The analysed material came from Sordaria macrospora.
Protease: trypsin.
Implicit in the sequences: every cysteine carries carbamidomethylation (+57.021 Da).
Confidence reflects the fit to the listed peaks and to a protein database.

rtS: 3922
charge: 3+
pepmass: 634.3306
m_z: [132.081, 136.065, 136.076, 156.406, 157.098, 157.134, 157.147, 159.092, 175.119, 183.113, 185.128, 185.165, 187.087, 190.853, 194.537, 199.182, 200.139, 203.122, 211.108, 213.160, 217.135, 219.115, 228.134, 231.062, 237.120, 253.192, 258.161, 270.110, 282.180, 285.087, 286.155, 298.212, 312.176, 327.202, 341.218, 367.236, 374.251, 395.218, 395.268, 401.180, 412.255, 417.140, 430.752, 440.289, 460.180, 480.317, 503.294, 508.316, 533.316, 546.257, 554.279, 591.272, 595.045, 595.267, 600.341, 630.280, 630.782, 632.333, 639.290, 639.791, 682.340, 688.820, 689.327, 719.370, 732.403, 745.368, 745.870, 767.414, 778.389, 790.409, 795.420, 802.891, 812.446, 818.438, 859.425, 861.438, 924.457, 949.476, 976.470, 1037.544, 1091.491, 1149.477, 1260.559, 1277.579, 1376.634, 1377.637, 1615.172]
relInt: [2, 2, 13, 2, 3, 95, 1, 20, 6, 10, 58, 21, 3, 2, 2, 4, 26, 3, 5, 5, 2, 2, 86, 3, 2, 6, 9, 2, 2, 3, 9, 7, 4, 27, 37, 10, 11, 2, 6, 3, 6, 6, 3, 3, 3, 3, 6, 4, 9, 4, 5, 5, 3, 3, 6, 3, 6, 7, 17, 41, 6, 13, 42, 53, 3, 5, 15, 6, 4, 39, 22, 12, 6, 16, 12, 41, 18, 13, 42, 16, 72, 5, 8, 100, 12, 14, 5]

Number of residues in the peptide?
17 residues long.

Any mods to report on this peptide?
No.

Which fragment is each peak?
374.251 [y3 +ARK] | 503.294 [y4 +E] | 632.333 [y5 +E] | 719.370 [y6 +S] | 790.409 [y7 +A] | 861.438 [y8 +A] | 976.470 [y9 +D] | 1091.491 [y10 +D] | 546.257 [y10++] | 1277.579 [y11 +W] | 639.290 [y11++] | 1376.634 [y12 +V] | 688.820 [y12++] | 745.368 [y13++ +L] | 185.128 [b2 +AL] | 298.212 [b3 +L] | 412.255 [b4 +N] | 1260.559 [y11-NH3] | 630.280 [y11-H2O++] | 630.782 [y11-NH3++] | 508.316 [b5-NH3] | 157.134 [a2] | 185.165 [internal-LV-CO] | 200.139 [internal-LN-CO] | 213.160 [internal-LV] | 228.134 [internal-LN] | 231.062 [internal-DD] | 258.161 [internal-VW-CO] | 286.155 [internal-VW] | 327.202 [internal-NLV] | 341.218 [internal-LLN] | 401.180 [internal-VWD] | 417.140 [internal-WDD] | 440.289 [internal-LNLV] | 159.092 [imm. W] | 1377.637 [y12 iso1]

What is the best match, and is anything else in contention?
ALLNLVWDDAASEEARK
Match probability: 99%
Another precursor seems to contribute: KLQTEFAMVEASYLELQNQHR, 4+, precursor 634.57. Ions: 175.119 [y1] | 312.176 [y2] | 554.279 [y4] | 682.340 [y5] | 795.420 [y6] | 818.438 [b7] | 924.457 [y7] | 949.476 [b8] | 1037.544 [y8]